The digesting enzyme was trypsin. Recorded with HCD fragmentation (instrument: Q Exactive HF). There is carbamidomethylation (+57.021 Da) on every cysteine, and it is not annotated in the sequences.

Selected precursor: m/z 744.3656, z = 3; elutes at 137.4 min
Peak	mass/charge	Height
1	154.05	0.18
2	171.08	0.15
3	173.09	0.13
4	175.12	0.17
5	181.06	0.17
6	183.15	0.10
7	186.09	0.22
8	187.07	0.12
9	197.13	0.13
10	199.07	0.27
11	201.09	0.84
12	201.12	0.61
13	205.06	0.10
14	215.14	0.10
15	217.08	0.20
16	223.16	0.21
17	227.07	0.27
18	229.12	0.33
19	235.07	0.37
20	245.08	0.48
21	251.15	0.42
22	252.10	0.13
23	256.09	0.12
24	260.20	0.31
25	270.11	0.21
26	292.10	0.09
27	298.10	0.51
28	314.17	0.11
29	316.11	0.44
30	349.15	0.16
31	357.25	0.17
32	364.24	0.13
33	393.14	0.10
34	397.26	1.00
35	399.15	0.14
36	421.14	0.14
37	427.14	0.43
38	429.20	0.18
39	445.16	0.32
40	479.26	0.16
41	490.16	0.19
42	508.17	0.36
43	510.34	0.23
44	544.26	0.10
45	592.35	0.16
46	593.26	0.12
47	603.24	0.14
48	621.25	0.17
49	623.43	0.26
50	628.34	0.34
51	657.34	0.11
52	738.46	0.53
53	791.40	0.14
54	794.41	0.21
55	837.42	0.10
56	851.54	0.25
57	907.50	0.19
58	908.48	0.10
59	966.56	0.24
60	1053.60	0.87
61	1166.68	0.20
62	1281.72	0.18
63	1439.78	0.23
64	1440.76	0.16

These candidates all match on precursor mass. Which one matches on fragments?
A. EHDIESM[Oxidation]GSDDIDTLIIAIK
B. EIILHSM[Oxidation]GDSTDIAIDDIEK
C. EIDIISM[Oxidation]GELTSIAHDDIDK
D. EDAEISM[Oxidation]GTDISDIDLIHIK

Answer: D (EDAEISM[Oxidation]GTDISDIDLIHIK).

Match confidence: 0.99
Peak labels: 397.26 y3 | 1053.60 y9 | 201.09 internal AE | 201.12 internal IS | 738.46 y6 | 298.10 b3-H2O | 245.08 b2 | 316.11 b3 | 251.15 internal IH | 235.07 internal SM[Oxidation] | 229.12 internal DI | 445.16 b4 | 260.20 y2 | 227.07 b2-H2O | 623.43 y5 | 851.54 y7 | 966.56 y8 | 510.34 y4 | 1439.78 y13 | 223.16 internal IH-CO | 217.08 a2 | 1166.68 y10 | 1281.72 y11 | 429.20 internal DAEI | 479.26 internal DLIH | 421.14 internal M[Oxidation]GTD | 173.09 internal AE-CO | 364.24 internal LIH | 187.07 internal DA | 314.17 internal AEI | 837.42 y15^2+ | 205.06 internal M[Oxidation]G | 393.14 internal SM[Oxidation]GT | 292.10 internal SM[Oxidation]G